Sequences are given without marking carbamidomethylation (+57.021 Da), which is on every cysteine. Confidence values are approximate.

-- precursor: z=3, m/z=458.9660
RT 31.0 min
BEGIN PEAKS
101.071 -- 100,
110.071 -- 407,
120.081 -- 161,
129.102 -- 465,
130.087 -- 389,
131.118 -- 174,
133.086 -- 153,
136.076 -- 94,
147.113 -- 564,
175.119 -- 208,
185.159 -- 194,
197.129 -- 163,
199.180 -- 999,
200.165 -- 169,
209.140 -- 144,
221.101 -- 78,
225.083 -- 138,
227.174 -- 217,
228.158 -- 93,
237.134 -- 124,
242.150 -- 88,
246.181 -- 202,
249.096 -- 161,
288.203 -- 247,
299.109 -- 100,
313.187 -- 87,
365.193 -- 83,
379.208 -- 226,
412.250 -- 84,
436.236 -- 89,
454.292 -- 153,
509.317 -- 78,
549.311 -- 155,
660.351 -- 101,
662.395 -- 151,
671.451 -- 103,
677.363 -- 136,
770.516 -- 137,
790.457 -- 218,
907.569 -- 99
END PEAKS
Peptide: LILQHVQALLVK
Conf.: 99%
Formula: C65H115N17O15
Monoisotopic mass: 1373.8759 Da
Error: +0.2 ppm
Bonds covered: 6 of 11
Protein: Retinal-specific phospholipid-transporting ATPase ABCA4 (Abca4, O35600)
Protein positions: 1349-1360
Species: Mus musculus
Order not shown by the fragments: L3-Q4, Q7-L10
Fragment annotation: a2+ 199.180, y1+ 147.113, y1-H2O+ 129.102, H immonium 110.071, y1-NH3+ 130.087, int LQH 379.208, b2+ 227.174, y2+ 246.181, y8++ 454.292, int HV-CO 209.140, y7+ 770.516, int HV 237.134, y6+ 671.451, Q immonium 101.071, y8+ 907.569, int LQ 242.150, int QAL 313.187, int QHV 365.193

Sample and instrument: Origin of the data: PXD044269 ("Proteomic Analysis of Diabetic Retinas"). Taxonomy: Mus musculus. The sample: strain: C57BL/6J; material: retina; extract: global proteome (no glycan enrichment). Digestion enzyme: trypsin. MS used: LTQ Orbitrap Velos.